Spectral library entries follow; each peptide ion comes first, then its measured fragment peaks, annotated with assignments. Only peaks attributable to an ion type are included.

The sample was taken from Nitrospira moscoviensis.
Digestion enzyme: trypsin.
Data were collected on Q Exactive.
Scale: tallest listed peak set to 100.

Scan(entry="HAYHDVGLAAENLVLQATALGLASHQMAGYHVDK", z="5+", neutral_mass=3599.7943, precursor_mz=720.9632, ms2=[
    (262.139,6,"y2"),
    (312.628,12,"b5^2"),
    (315.127,11,"internal AEN"),
    (361.206,8,"y3"),
    (390.672,23,"b7^2"),
    (447.214,22,"b8^2"),
    (482.733,40,"b9^2"),
    (498.261,11,"y4"),
    (518.251,34,"b10^2"),
    (582.773,50,"b11^2"),
    (624.250,8,"b5"),
    (639.794,100,"b12^2"),
    (696.336,58,"b13^2"),
    (718.350,9,"y6"),
    (745.869,17,"b14^2"),
    (757.362,22,"y14^2"),
    (780.342,7,"b7"),
    (789.384,9,"y7"),
    (813.904,11,"y15^2"),
    (866.435,7,"b16^2"),
    (893.422,12,"b8"),
    (899.945,13,"y17^2"),
    (900.440,17,"y17^2 isotope"),
    (920.433,7,"y8"),
    (935.461,14,"y18^2"),
    (964.457,16,"b9"),
    (990.978,8,"y19-NH3^2"),
    (1048.492,8,"y9"),
    (1272.569,8,"y11"),
    (1343.608,10,"y12"),
    (1513.710,11,"y14")
])
Probability correct: 99%

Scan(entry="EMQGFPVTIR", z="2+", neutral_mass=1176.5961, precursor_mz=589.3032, ms2=[
    (84.045,16,"imm E-H2O"),
    (86.097,53,"imm L/I"),
    (101.071,23,"imm Q"),
    (120.080,100,"imm F"),
    (175.118,31,"y1"),
    (233.094,16,"a2"),
    (243.079,12,"b2-H2O"),
    (293.188,9,"y5^2"),
    (371.136,24,"b3-H2O"),
    (389.249,8,"y3"),
    (428.156,11,"b4-H2O"),
    (585.368,69,"y5"),
    (789.454,28,"y7"),
    (917.502,10,"y8")
])
Probability correct: 99%

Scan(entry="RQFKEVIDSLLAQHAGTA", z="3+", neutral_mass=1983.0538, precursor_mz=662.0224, ms2=[
    (173.128,23,"internal SL-CO"),
    (201.122,44,"internal SL"),
    (209.102,64,"internal HA"),
    (229.117,33,"internal EV"),
    (266.124,23,"internal QH"),
    (298.139,24,"internal IDS-H2O"),
    (316.149,31,"internal IDS"),
    (336.183,62,"b5-H2O^2"),
    (337.160,58,"internal AQH"),
    (345.189,48,"b5^2"),
    (394.722,76,"b6^2"),
    (404.238,22,"a3"),
    (432.233,62,"b3"),
    (450.245,30,"internal LAQH"),
    (456.217,100,"y5"),
    (543.295,23,"b4-NH3"),
    (552.291,23,"b9^2"),
    (560.329,59,"b4"),
    (566.265,38,"y6-H2O"),
    (567.250,23,"y6-NH3"),
    (584.277,23,"y6"),
    (655.312,79,"y7"),
    (689.370,86,"b5"),
    (760.440,33,"a6"),
    (768.398,57,"y8"),
    (788.438,59,"b6"),
    (968.514,21,"y10"),
    (1083.539,33,"y11")
])
Probability correct: 99%

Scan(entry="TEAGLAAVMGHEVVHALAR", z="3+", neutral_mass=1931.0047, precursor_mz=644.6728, ms2=[
    (175.118,52,"y1"),
    (203.101,100,"a2"),
    (231.097,84,"b2"),
    (242.149,34,"internal AGL"),
    (313.185,21,"internal AGLA"),
    (430.276,14,"y4"),
    (544.799,15,"y10^2"),
    (567.336,23,"y5"),
    (610.323,21,"y11^2"),
    (666.404,20,"y6"),
    (695.369,21,"y13^2"),
    (730.890,20,"y14^2"),
    (731.390,27,"y14^2 isotope"),
    (765.469,26,"y7"),
    (851.468,18,"y17^2"),
    (851.962,29,"y17^2 isotope"),
    (894.509,36,"y8"),
    (1088.593,32,"y10"),
    (1219.630,27,"y11")
])
Probability correct: 99%

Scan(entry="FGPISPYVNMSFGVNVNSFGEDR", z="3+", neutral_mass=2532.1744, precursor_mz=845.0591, ms2=[
    (175.118,54,"y1"),
    (268.163,16,"internal GPI"),
    (290.144,19,"y2"),
    (298.176,12,"internal PIS"),
    (302.149,12,"b3"),
    (476.208,20,"y4"),
    (623.273,21,"y5"),
    (710.308,30,"y6"),
    (807.318,18,"y7-NH3"),
    (824.349,100,"y7"),
    (923.416,28,"y8"),
    (1037.464,54,"y9"),
    (1176.527,12,"b11-NH3"),
    (1193.553,37,"b11"),
    (1427.650,12,"y13")
])
Probability correct: 99%

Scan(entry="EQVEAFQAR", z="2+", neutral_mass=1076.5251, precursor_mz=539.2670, ms2=[
    (84.045,38,"imm E-H2O"),
    (102.055,20,"a1"),
    (175.119,50,"y1"),
    (240.096,100,"b2-H2O"),
    (246.156,19,"y2"),
    (258.107,30,"b2"),
    (374.212,24,"y3"),
    (521.278,36,"y4"),
    (592.320,91,"y5"),
    (721.358,82,"y6"),
    (820.433,37,"y7")
])
Probability correct: 99%